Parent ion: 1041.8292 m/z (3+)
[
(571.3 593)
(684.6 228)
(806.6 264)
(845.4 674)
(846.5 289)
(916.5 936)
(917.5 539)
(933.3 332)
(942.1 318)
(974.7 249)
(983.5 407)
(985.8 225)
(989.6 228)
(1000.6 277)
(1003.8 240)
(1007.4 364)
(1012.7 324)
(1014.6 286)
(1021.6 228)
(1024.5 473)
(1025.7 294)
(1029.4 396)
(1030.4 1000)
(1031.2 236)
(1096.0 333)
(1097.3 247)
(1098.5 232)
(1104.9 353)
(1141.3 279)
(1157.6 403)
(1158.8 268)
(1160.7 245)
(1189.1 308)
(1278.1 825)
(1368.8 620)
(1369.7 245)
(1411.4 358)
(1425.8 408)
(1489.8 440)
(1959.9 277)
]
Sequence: FSIEFLSGGTDGQDGPTDAAGAIADDNLIQK, low
Annotation: 916.5 y8, 845.4 y7, 1368.8 b28++, 917.5 y8 isotope, 1157.6 y11, 1029.4 y9, 1104.9 b23++, 1012.7 b21++, 846.5 y7 isotope, 806.6 b7-H2O or y16++, 1003.8 b21-H2O++, 1021.6 b10-H2O, 985.8 y20++

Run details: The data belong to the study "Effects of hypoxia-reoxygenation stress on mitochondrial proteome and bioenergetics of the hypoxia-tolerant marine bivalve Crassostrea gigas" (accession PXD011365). Material from Magallana gigas was analysed. Conditions of this sample: material: gill mitochondria; extract: phosphoprotein-enriched mitochondrial proteins. For digestion, trypsin was used. Fragment m/z values are accurate only to about 0.5.